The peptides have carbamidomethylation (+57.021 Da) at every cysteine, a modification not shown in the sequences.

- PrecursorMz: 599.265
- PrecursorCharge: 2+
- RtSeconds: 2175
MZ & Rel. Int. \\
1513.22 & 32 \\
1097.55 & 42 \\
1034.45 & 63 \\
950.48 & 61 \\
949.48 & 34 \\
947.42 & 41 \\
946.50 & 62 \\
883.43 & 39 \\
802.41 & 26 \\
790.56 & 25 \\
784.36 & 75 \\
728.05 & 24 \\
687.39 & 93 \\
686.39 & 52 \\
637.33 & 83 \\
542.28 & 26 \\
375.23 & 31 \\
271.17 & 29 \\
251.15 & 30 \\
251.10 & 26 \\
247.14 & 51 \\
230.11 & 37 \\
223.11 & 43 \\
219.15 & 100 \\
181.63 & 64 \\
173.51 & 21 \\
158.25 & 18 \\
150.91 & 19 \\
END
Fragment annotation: y3 +SLR at 375.23; y5 +FD at 637.33; y6 +M(+15.99) at 784.36; y7 +Y at 947.42; y8 +S at 1034.45; b2 +YS at 251.10; y7-CH4SO at 883.43; a2 at 223.11
Sequence: YSYM(+15.99)FDSLR
Match confidence: confident, 99%
Next best: none close
PTMs: oxidation on M4
Formula: C54H76N12O17S
Calculated monoisotopic mass: 1196.5172 Da
Matched intensity: 32%
Bonds covered: 5 of 8
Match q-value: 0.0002
Source protein: Sphingolipid long chain base-responsive protein LSP1 (LSP1, Q12230)
Position in protein: 199-207
Neutral mass: 1196.515 Da
Specificity: one end was not made by the enzyme
Order taken from the database: F5-D6, S7-R9

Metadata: Organism: Saccharomyces cerevisiae. Sample details: strain: BY4741; material: isolated vacuoles; genotype: wild type; time: stationary phase. Enzymatic digestion was performed using trypsin. Instrument and fragmentation method: Orbitrap Eclipse, HCD.